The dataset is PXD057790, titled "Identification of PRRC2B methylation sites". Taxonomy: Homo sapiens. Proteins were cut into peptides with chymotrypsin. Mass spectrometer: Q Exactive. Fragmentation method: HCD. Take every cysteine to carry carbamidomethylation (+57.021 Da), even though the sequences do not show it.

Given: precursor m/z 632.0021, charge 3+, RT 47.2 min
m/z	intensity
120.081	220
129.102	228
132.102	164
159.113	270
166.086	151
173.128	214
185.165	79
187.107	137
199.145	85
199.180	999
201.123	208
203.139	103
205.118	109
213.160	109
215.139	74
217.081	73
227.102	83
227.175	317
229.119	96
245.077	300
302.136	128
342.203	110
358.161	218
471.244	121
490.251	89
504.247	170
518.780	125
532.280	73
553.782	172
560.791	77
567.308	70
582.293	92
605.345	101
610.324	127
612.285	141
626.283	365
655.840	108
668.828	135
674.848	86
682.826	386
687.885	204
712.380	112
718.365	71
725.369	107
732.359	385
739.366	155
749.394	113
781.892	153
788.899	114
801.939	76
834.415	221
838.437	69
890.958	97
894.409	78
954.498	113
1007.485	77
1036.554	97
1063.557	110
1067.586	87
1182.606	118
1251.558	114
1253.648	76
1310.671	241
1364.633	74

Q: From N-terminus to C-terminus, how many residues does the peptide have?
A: 17 residues in total.

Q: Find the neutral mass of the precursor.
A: 1892.984 Da, where the mass equals 3 times (m/z − 1.00728).

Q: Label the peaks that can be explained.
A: [(187.107, "y2-18"), (199.180, "a2"), (205.118, "y2"), (227.175, "b2"), (342.203, "b3"), (358.161, "internal-LDE"), (471.244, "b4"), (655.840, "y12(2+)"), (712.380, "b7"), (739.366, "b13(2+)"), (834.415, "y15(2+)"), (890.958, "y16(2+)"), (954.498, "y8"), (1067.586, "y9"), (1182.606, "y10"), (1253.648, "y11"), (1310.671, "y12")]

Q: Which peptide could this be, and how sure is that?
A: ILDEIGADIEDRHIVVS
Certainty: 99%

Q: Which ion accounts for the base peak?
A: It is a2 at m/z 199.180: the first 2 residues (IL), charge 1+, minus CO.

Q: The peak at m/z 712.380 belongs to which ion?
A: That's b7 at m/z 712.380, in other words the first 7 residues (ILDEIGA), charge 1+.